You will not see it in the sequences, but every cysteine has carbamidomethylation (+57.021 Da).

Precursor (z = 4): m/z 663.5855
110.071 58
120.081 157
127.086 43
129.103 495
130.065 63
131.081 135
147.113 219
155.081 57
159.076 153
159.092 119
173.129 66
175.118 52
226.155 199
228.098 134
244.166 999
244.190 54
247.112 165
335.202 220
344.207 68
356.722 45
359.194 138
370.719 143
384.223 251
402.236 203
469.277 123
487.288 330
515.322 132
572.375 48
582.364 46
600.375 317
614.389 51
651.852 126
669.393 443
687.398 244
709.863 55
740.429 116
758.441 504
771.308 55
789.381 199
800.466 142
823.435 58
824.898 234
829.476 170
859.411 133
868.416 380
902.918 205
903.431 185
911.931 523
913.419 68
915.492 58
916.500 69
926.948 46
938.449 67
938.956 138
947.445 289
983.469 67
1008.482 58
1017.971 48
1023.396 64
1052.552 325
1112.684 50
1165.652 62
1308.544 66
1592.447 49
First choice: KLSSALSAASSACDHIHDWVLGTPK (firm, 99%)
Mods: only the fixed ones
Backbone bonds with an ion: 18 of 24
From protein: Malate dehydrogenase (cMDH, Q645N0)
Organism: Solanum lycopersicum
Neutral mass: 2650.313 Da
Peak annotations:
110.071 58 imm(H)
120.081 157 n/a
127.086 43 n/a
129.103 495 y1-H2O+
130.065 63 n/a
131.081 135 int. SA-CO
147.113 219 y1+
155.081 57 n/a
159.076 153 int. SA
159.092 119 imm(W)
173.129 66 n/a
175.118 52 n/a
226.155 199 y2-H2O+
228.098 134 n/a
244.166 999 y2+
244.190 54 n/a
247.112 165 n/a
335.202 220 b7-H2O++
344.207 68 b7++
356.722 45 n/a
359.194 138 int. LSSA
370.719 143 b8-H2O++
384.223 251 y4-H2O+
402.236 203 y4+
469.277 123 b5-H2O+
487.288 330 b5+
515.322 132 y5+
572.375 48 a6+
582.364 46 b6-H2O+
600.375 317 b6+
614.389 51 y6+
651.852 126 y11++
669.393 443 b7-H2O+
687.398 244 b7+
709.863 55 n/a
740.429 116 b8-H2O+
758.441 504 b8+
771.308 55 n/a
789.381 199 y13++
800.466 142 y7+
823.435 58 n/a
824.898 234 y14++
829.476 170 b9+
859.411 133 y15-H2O++
868.416 380 y15++
902.918 205 y16-H2O++
903.431 185 y16-NH3++
911.931 523 y16++
913.419 68 n/a
915.492 58 y8+
916.500 69 b10+
926.948 46 n/a
938.449 67 y17-H2O++
938.956 138 y17-H2O++ isotope
947.445 289 y17++
983.469 67 n/a
1008.482 58 n/a
1017.971 48 y19-NH3++
1023.396 64 n/a
1052.552 325 y9+
1112.684 50 n/a
1165.652 62 y10+
1308.544 66 n/a
1592.447 49 n/a

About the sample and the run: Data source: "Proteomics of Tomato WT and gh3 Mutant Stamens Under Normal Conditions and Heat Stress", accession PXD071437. The specimen is from Solanum lycopersicum. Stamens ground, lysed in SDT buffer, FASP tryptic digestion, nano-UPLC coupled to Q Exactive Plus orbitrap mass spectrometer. Recorded for this sample: strain: Micro-Tom; material: stamens from 10 mm floral buds. Proteins were subjected to digestion with trypsin.